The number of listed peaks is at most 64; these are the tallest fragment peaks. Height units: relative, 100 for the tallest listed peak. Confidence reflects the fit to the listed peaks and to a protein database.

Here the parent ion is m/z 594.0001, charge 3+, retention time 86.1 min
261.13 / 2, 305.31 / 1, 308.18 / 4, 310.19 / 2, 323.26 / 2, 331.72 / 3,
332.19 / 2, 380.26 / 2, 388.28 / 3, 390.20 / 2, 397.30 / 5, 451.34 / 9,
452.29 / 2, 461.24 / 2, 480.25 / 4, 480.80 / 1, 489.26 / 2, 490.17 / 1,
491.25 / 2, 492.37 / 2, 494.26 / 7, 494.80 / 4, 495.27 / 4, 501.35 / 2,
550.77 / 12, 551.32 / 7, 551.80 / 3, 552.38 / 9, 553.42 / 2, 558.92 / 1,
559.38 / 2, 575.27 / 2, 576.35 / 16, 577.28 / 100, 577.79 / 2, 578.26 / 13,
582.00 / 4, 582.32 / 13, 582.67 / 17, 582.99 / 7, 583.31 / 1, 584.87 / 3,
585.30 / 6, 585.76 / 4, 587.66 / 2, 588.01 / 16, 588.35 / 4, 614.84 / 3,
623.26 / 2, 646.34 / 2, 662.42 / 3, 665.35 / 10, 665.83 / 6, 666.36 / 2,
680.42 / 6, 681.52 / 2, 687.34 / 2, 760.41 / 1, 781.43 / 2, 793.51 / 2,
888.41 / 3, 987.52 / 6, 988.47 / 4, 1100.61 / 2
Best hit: FLEQQNQVLQTK(itraq8)
Certainty: 0.99
Mods: an iTRAQ 8-plex tag on K12 | Calculated monoisotopic mass: 1778.9834 Da | Precursor error: -2.7 ppm | Matched intensity: 28% | Bonds covered: 6 of 11 | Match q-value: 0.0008 | Order not fixed by the main ion series: F1-E3, Q4-Q7
Ions assigned: 390.20 (b3) | 397.30 (y4²⁺) | 451.34 (y1) | 452.29 (y1 iso1) | 494.26 (b8²⁺) | 501.35 (b4-NH3) | 550.77 (b9²⁺) | 552.38 (y2) | 553.42 (y2 iso1) | 588.01 (precursor-H2O³⁺) | 614.84 (b10²⁺) | 662.42 (y3-H2O) | 665.35 (b11²⁺) | 680.42 (y3) | 681.52 (y3 iso1) | 888.41 (b7) | 987.52 (b8) | 988.47 (b8 iso1)

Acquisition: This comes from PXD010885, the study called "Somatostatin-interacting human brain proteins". Source organism: Homo sapiens. Affinity capture interactome study identifying human brain proteins that bind somatostatin. Biotinylated SST28, SST14 and a truncated control peptide (SST14Δ7–10) were used as baits on streptavidin beads with frontal lobe extracts from three non-dementia brains; eluates were iTRAQ 8-plex labelled and pooled for relative quantitation. The sample: material: brain frontal lobe extract; clinical group: non-dementia postmortem; extract: streptavidin affinity capture eluate with biotinylated somatostatin peptide baits; mixed baits: SST28, SST14, SST14Δ7–10 control. The proteins had been digested by trypsin. Measured on Orbitrap Fusion ETD (CID). Fragment tolerance: 0.5 m/z.